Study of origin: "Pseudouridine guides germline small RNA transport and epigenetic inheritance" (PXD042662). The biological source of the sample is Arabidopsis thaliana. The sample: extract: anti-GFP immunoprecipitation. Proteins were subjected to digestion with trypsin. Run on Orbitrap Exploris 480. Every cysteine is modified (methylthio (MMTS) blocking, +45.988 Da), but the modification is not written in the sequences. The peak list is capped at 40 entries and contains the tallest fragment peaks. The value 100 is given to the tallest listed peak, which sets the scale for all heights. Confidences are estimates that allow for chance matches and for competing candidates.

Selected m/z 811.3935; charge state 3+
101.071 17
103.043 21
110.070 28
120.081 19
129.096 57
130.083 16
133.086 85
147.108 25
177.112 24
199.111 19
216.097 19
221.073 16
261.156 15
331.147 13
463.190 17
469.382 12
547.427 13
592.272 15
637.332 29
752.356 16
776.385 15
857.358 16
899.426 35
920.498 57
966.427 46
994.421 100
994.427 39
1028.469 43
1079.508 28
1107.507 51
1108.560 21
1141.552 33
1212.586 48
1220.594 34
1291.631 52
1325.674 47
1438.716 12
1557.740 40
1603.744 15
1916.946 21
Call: TNDGKPEN(deam)HILAIEFDTFQNK, 90%; alternatively TN(deam)DGKPENHILAIEFDTFQNK, 5%
Localization is not certain.
Chemical formula: C107H162N28O37
Explained intensity: 58%
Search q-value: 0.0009
Observed mass: 2431.159 Da
Residues the ladder does not order: T1-N2, D3-K5, P6-N8, T17-Q19, N20-K21
Fragment annotation for the leading candidate: b9 = 994.42; b12 = 1291.63; b10 = 1107.51; y10 = 1212.59; y11 = 1325.67; a9 = 966.43; y8 = 1028.47; y7 = 899.43; b11 = 1220.59; y9 = 1141.55; y5 = 637.33; immonium H = 110.07; a10 = 1079.51; y16 = 1916.95; immonium F = 120.08; b2 = 216.10; immonium Q = 101.07; y6 = 752.36; b8 = 857.36; internal PEN(deam)HI = 592.27; y2 = 261.16